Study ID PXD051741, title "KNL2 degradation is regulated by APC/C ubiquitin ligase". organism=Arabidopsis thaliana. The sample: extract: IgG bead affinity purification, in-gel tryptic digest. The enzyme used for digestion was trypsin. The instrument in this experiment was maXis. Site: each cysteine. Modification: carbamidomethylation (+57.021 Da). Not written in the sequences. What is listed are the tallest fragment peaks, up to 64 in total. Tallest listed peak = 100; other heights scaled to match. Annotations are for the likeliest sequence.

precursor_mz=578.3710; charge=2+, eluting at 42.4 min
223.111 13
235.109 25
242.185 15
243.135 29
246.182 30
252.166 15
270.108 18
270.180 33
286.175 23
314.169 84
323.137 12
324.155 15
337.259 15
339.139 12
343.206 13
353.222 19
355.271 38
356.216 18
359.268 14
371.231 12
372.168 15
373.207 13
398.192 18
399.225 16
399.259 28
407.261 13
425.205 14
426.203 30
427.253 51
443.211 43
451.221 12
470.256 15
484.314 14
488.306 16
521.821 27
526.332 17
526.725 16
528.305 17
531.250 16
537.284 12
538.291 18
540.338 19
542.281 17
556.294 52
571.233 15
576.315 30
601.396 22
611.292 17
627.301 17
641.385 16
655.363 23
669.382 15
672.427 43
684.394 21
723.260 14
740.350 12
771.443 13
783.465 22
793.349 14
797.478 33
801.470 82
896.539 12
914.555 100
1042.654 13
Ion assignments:
246.18: y2
359.27: y3
488.31: y4
601.40: y5
672.43: y6
801.47: y7
914.56: y8
1042.65: y9
521.82: y9++
242.19: b2
355.27: b3
484.31: b4
797.48: b7
783.47: y7-H2O
896.54: y8-H2O
337.26: b3-H2O
314.17: internal-LEA
356.22: internal-LEI
371.23: internal-KLE
427.25: internal-LEAL
443.21: internal-EALE
Top hit: LKLEALEIVK - very high
Mods: none; Calculated mass: 1154.7275 Da; Mass error: -0.0 ppm; Intensity explained: 47%; Precursor neutral mass: 1154.727 Da